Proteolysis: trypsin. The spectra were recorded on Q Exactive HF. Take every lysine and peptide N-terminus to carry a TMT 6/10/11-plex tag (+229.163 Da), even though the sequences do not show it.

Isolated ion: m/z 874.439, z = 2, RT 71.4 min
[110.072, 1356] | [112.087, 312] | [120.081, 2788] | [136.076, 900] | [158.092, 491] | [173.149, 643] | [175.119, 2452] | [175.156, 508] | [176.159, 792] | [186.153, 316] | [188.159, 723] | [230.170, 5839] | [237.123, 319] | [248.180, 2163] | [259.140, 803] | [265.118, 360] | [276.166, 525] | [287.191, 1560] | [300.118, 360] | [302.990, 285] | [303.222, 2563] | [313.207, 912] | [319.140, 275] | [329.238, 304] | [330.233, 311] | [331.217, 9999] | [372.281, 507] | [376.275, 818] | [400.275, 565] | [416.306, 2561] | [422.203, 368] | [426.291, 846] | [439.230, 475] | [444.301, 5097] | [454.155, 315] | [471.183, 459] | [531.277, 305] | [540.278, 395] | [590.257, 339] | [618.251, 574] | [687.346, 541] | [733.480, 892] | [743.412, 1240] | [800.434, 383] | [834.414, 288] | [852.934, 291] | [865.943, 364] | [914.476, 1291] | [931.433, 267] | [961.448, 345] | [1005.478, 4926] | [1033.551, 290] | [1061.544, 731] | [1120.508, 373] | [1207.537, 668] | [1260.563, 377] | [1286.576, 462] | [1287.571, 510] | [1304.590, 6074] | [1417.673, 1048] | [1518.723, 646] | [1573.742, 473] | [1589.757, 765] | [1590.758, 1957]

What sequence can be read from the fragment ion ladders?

The 2+ precursor at m/z 874.439 corresponds to a neutral mass of 1746.863 Da.

y series, read from the C-terminus, beginning at water plus a proton (19.018):
y1 175.119: +156.101 = R
y2 276.166: +101.047 = T
y3 439.230: +163.064 = Y
y4 540.278: +101.048 = T
y5 687.346: +147.068 = F
y6 834.414: +147.068 = F
y8 1005.478: +171.064 = a gap that may be G + N (this step gives no order)
y9 1120.508: +115.030 = D
y10 1207.537: +87.029 = S
y11 1304.590: +97.053 = P
y12 1417.673: +113.083 = L/I
Subtract the last y ion from the whole peptide (MH+): 330.20 = T with the terminal +229.16

Reading from the N-terminal end, the b series starts at a proton (1.007):
b1 331.217: +330.210 = T with the terminal +229.16
b2 444.301: +113.084 = L/I
b? 743.412: +299.111 = a stretch that the mass alone does not identify
b? 800.434: +57.022 = G
b? 914.476: +114.042 = N
b? 1061.544: +147.068 = F

We match the spectrum to TIPSDGNFFTYTR, calculated mass 1746.878 Da. These steps cannot tell L from I.

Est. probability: 0.99
Annotated peaks:
112.087 → R-NH3 immonium
120.081 → F immonium
136.076 → Y immonium
158.092 → y1-NH3
175.119 → y1
230.170 → intact tag
237.123 → int TY-CO
259.140 → y2-NH3
265.118 → int TY
276.166 → y2
300.118 → int PSD
303.222 → a1
319.140 → int GNF
331.217 → b1
416.306 → a2
422.203 → y3-NH3
426.291 → b2-H2O
439.230 → y3
444.301 → b2
471.183 → int PSDGN
540.278 → y4
618.251 → int PSDGNF
687.346 → y5
743.412 → b5
800.434 → b6
834.414 → y6
914.476 → b7
931.433 → y7-NH3
1005.478 → y8
1033.551 → a8
1061.544 → b8
1120.508 → y9
1207.537 → y10
1286.576 → y11-H2O
1287.571 → y11-NH3
1304.590 → y11
1417.673 → y12